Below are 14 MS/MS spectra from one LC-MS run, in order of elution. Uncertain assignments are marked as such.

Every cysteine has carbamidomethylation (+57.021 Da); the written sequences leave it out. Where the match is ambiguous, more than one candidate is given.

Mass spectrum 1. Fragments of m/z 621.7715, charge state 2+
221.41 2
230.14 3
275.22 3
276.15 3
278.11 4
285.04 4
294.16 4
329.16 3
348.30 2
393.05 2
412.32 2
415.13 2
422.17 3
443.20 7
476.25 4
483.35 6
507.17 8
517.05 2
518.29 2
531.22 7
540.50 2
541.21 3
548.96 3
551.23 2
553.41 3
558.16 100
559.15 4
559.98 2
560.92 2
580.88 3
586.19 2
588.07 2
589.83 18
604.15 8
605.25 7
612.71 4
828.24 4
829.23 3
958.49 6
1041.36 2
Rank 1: HM(+15.99)EGNTAAHMK - probable
Chemical formula: C49H79N17O17S2; Monoisotopic mass: 1241.5281 Da; Bonds covered: 4 of 10; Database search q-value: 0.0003; Measured neutral mass: 1241.528 Da; Residues whose order the peaks leave open: E3-A8, M10-K11
Ions assigned: y2 at 278.11, b2 at 285.04, y3 at 415.13, a4 at 443.20, y10 2+ at 553.41, prec-H2O 2+ at 612.71, b8 at 828.24, b8 iso1 at 829.23, y9 at 958.49

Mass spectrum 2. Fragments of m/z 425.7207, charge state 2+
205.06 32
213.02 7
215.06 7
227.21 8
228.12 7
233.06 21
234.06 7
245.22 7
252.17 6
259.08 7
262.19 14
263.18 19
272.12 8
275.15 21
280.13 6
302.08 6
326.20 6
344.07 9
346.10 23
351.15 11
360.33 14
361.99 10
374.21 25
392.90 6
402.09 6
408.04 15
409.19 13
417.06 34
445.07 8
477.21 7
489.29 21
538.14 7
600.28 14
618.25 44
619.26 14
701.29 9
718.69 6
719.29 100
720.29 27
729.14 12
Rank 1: MTEDVKK - secure
Chemical formula: C35H63N9O13S; Monoisotopic mass: 849.4266 Da; Bonds covered: 5 of 6; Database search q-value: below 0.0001; Measured neutral mass: 849.427 Da; Residues whose order the peaks leave open: none
Ions assigned: a2 at 205.06, b2-H2O at 215.06, b2 at 233.06, y4 2+ at 245.22, y2 at 275.15, b3-H2O at 344.07, y6 2+ at 360.33, b3 at 361.99, y3 at 374.21, prec-H2O 2+ at 417.06, b4 at 477.21, y4 at 489.29, y5-H2O at 600.28, y5 at 618.25, y5 iso1 at 619.26, y6-H2O at 701.29, y6 at 719.29, y6 iso1 at 720.29

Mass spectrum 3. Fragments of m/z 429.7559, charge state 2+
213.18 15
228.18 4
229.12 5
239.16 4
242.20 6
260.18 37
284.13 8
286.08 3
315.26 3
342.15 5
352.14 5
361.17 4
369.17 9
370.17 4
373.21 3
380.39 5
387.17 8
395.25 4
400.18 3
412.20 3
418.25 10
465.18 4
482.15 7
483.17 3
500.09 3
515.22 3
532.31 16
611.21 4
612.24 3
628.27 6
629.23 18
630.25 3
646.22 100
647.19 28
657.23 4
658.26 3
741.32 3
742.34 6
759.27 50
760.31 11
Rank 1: VLNNGTLK - secure
Chemical formula: C37H67N11O12; Monoisotopic mass: 857.4971 Da; Bonds covered: 6 of 7; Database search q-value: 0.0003; Measured neutral mass: 857.497 Da; Residues whose order the peaks leave open: L7-K8
Ions assigned: b2 at 213.18, y2-H2O at 242.20, y2 at 260.18, y3 at 361.17, y4-H2O at 400.18, y4 at 418.25, y5 at 532.31, y6-H2O at 628.27, y6-NH3 at 629.23, y6-NH3 iso1 at 630.25, y6 at 646.22, y6 iso1 at 647.19, y7-H2O at 741.32, y7 at 759.27, y7 iso1 at 760.31

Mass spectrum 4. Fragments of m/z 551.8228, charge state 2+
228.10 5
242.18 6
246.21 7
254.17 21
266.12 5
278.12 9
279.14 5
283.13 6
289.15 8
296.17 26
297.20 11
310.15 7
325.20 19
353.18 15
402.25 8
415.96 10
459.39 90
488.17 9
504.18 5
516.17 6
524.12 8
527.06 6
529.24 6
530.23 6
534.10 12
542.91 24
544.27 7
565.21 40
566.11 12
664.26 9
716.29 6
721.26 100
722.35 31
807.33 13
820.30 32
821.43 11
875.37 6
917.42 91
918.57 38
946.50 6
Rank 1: GKPVGVYIGGR - secure
Chemical formula: C50H83N15O13; Monoisotopic mass: 1101.6295 Da; Bonds covered: 7 of 10; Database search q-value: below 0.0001; Measured neutral mass: 1101.631 Da; Residues whose order the peaks leave open: G1-K2, G9-R11
Ions assigned: b3-NH3 at 266.12, b3 at 283.13, y3 at 289.15, y4 at 402.25, y9 2+ at 459.39, prec-H2O 2+ at 542.91, y5 at 565.21, y5 iso1 at 566.11, y6 at 664.26, y7 at 721.26, y7 iso1 at 722.35, y8 at 820.30, y8 iso1 at 821.43, y9 at 917.42, y9 iso1 at 918.57

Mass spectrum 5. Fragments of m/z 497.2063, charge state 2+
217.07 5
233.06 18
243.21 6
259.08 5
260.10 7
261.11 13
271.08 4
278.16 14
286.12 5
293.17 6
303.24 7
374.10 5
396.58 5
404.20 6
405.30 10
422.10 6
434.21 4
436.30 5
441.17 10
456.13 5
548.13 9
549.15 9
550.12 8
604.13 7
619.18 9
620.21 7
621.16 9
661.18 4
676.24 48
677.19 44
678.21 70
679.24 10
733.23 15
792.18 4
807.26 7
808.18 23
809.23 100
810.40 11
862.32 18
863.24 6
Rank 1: MEEYYMK - probable
Chemical formula: C44H64N8O14S2; Monoisotopic mass: 992.3983 Da; Bonds covered: 5 of 6; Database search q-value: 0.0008; Measured neutral mass: 992.398 Da; Residues whose order the peaks leave open: M6-K7
Ions assigned: a2 at 233.06, y2-H2O at 260.10, b2 or y2-NH3 at 261.11, y2 at 278.16, y3 at 441.17, y4 at 604.13, y5 at 733.23, y6 at 862.32, y6 iso1 at 863.24

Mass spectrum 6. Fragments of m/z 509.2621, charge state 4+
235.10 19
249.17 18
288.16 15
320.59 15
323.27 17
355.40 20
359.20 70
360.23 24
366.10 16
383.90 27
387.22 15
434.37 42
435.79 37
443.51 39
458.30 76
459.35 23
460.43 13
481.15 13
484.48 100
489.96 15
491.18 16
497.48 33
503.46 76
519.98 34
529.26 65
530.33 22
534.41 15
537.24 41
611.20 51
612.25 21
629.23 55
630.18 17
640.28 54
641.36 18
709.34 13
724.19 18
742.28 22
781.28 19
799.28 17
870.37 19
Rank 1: MTALESSYIAPPHVPHGAR - uncertain; else M(+15.99)TALESAYIAPPHVPHGAR - uncertain
The evidence is split between these peptides.
Measured neutral mass: 2033.019 Da
Ions assigned for the leading candidate: y7 2+ at 387.22, y8 2+ at 435.79, y9 2+ at 484.48, b9-H2O 2+ at 489.96, y10 2+ at 519.98, b10 2+ at 534.41, y5 at 537.24, y8 at 870.37

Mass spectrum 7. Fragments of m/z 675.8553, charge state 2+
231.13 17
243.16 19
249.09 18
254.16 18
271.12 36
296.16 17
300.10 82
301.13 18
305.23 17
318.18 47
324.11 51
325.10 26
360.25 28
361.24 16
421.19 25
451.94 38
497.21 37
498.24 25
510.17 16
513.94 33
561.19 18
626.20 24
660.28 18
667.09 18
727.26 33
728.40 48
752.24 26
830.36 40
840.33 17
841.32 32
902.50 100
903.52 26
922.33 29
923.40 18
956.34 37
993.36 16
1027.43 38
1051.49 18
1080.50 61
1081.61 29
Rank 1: NGVSYGLVSEAVR - probable
Chemical formula: C58H95N17O20; Monoisotopic mass: 1349.6939 Da; Bonds covered: 4 of 12; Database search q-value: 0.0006; Measured neutral mass: 1349.696 Da; Residues whose order the peaks leave open: N1-V3, G6-L7, V8-R13
Ions assigned: a3 at 243.16, b3-NH3 at 254.16, b3 at 271.12, y9 2+ at 497.21, y5 or b6-NH3 at 561.19, y6 at 660.28, prec-H2O 2+ at 667.09, y8 at 830.36, y9 at 993.36, y10 at 1080.50, y10 iso1 at 1081.61

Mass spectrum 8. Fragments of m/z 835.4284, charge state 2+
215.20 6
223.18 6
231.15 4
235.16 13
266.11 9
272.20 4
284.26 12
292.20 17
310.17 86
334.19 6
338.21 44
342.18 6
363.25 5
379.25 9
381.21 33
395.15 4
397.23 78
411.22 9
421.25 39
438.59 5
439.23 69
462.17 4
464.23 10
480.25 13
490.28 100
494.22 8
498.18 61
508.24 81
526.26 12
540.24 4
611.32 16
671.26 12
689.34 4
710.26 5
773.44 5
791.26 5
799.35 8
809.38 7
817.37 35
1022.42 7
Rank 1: YQDQLNVVAVHMPR - probable
Chemical formula: C73H116N22O21S; Monoisotopic mass: 1668.8406 Da; Bonds covered: 6 of 13; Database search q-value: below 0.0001; Measured neutral mass: 1668.842 Da; Residues whose order the peaks leave open: Y1-Q2, D3-L5, N6-V7, A9-V10, H11-M12, P13-R14
Ions assigned: y2 at 272.20, b2 at 292.20, a3 at 379.25, y4 at 540.24, y6 at 710.26, y7 at 809.38, y9 at 1022.42

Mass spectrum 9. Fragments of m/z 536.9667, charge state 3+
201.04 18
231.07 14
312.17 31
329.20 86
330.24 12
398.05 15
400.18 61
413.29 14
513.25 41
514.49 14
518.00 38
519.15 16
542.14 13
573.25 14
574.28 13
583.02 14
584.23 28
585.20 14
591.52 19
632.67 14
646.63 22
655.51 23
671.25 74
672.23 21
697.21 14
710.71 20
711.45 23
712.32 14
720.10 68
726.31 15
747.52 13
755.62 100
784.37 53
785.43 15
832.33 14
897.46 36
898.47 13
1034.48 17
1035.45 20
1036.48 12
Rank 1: VAEQFHLLSALAPGR - secure
Chemical formula: C73H117N21O20; Monoisotopic mass: 1607.8784 Da; Bonds covered: 12 of 14; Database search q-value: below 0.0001; Measured neutral mass: 1607.878 Da; Residues whose order the peaks leave open: P13-R15
Ions assigned: y3 at 329.20, y4 at 400.18, b7 2+ at 413.29, y5 at 513.25, y10 2+ at 518.00, y6 at 584.23, y6 iso1 at 585.20, y11 2+ at 591.52, y12 2+ at 655.51, y7 at 671.25, y7 iso1 at 672.23, y13 2+ at 720.10, y14 2+ at 755.62, y8 at 784.37, y8 iso1 at 785.43, y9 at 897.46, y9 iso1 at 898.47, y10 at 1034.48

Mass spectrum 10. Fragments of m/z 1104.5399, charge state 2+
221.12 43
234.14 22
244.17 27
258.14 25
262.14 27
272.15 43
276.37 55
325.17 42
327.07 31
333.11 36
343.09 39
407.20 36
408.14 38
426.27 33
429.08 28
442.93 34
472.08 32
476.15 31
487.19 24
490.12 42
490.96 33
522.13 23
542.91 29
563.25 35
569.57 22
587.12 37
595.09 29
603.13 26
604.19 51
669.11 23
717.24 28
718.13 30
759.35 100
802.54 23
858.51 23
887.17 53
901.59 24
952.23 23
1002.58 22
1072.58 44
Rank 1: DGVAM(+15.99)NPLNFMDKPVSSIEK - secure
Chemical formula: C95H154N24O32S2; Monoisotopic mass: 2207.0602 Da; Bonds covered: 8 of 19; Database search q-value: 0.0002; Measured neutral mass: 2207.065 Da; Residues whose order the peaks leave open: D1-V3, P7-M11, D12-K13, P14-V15, S17-K20
Ions assigned: a3 at 244.17, y2-H2O at 258.14, b3 at 272.15, b4-H2O at 325.17, b4 at 343.09, b5-H2O at 472.08, y4 at 476.15, b5 at 490.12, y5 at 563.25, b6-NH3 at 587.12, b6 at 604.19, y7 at 759.35, y9 at 1002.58

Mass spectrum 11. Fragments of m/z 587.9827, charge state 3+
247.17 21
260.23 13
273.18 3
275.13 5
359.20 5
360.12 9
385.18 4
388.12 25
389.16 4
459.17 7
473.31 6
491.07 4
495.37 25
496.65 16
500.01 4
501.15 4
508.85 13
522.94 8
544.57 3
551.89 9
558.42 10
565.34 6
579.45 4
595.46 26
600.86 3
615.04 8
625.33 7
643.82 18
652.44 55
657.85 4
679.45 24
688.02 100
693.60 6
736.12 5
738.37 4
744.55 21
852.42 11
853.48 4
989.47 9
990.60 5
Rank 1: (-17.03)-QYLANSLHNIEHVLK - secure
Chemical formula: C80H124N22O23; Monoisotopic mass: 1760.9210 Da; Bonds covered: 11 of 14; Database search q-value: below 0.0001; Measured neutral mass: 1760.926 Da; Residues whose order the peaks leave open: Q1-Y2, E11-H12, L14-K15
Ions assigned: y2 at 260.23, b2 at 275.13, y3 at 359.20, a3 at 360.12, b3 at 388.12, b3 iso1 at 389.16, b4 at 459.17, y8 2+ at 495.37, y13 3+ at 496.65, y9 2+ at 551.89, y10 2+ at 595.46, y5 at 625.33, y11-NH3 2+ or y11-H2O 2+ at 643.82, y11 2+ at 652.44, y12 2+ at 688.02, y6 at 738.37, y13 2+ at 744.55, y7 at 852.42, y7 iso1 at 853.48, y8 at 989.47, y8 iso1 at 990.60

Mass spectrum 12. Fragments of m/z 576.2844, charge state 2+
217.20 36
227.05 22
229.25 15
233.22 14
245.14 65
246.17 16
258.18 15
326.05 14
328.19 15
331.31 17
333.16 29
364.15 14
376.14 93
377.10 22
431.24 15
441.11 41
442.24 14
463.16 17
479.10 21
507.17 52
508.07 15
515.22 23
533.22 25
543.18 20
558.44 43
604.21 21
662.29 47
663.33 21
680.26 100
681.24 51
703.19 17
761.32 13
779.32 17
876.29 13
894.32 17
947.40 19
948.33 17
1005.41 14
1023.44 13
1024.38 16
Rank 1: SM(+15.99)EIAINETK - probable
Chemical formula: C47H82N12O19S; Monoisotopic mass: 1150.5540 Da; Bonds covered: 3 of 9; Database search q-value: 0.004; Measured neutral mass: 1150.554 Da; Residues whose order the peaks leave open: S1-E3, I4-A5, I6-T9
Ions assigned: b2-H2O at 217.20, b3 at 364.15, y5 at 604.21, b9 at 1005.41

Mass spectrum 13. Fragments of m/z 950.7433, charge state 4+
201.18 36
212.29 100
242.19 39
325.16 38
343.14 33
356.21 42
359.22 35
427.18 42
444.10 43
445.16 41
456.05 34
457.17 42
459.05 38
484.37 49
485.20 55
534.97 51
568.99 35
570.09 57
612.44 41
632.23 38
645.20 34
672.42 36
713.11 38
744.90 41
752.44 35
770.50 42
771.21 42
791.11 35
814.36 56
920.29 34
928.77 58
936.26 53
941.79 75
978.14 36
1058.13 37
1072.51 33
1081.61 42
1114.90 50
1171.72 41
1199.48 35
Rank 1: KVQTITVGTGTQFPNICFIDEKGDLTGYDVELIK - probable
Chemical formula: C170H271N41O55S; Monoisotopic mass: 3798.9390 Da; Bonds covered: 8 of 33; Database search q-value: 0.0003; Measured neutral mass: 3798.944 Da; Residues whose order the peaks leave open: K1-Q3, I5-V7, G8-P14, F18-T26, G27-K34
Ions assigned: y2-H2O at 242.19, b3 at 356.21, b4 at 457.17, b7 at 770.50, y8 at 936.26, y17 2+ at 978.14, y18 2+ at 1058.13, y19 2+ at 1114.90, y20 2+ at 1171.72

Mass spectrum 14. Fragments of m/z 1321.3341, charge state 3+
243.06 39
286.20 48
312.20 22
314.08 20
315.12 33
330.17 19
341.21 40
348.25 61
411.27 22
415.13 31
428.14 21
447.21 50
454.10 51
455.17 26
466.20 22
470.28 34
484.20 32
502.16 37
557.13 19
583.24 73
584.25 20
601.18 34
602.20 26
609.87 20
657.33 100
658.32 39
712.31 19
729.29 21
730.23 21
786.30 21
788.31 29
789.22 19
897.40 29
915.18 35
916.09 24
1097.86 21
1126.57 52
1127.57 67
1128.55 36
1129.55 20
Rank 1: TALESVQGEIGAASLDEVMYAWLYTHPAGIMPIVGSGK - favoured; else TALESVQGEIGAASLDEVM(+15.99)YAWLFTHPAGIMPIVGSGK - outside chance
The evidence is split between these peptides.
Measured neutral mass: 3960.980 Da
Ions assigned for the leading candidate: b3 at 286.20, y4-H2O at 330.17, y4 at 348.25, b4 at 415.13, y5 at 447.21, b5-H2O at 484.20, b5 at 502.16, b6-H2O at 583.24, b6-H2O iso1 at 584.25, b6 at 601.18, y7 at 657.33, y7 iso1 at 658.32, b7-NH3 at 712.31, b7 at 729.29, b8 at 786.30, y8 at 788.31, y8 iso1 at 789.22, b9-H2O at 897.40, y12 at 1126.57

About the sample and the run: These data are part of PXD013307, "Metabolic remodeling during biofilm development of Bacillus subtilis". Origin (species): Bacillus subtilis subsp. subtilis NCIB 3610 = ATCC 6051 = DSM 10. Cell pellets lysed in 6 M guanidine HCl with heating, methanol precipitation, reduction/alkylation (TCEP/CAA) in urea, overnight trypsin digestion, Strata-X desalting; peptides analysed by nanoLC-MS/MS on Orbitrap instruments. Sample conditions: strain: NCIB 3610; material: pellicle biofilm cells; time: 28 h. Proteins were proteolysed with trypsin. The fragments were produced by HCD. Fragment tolerance: 0.5 m/z.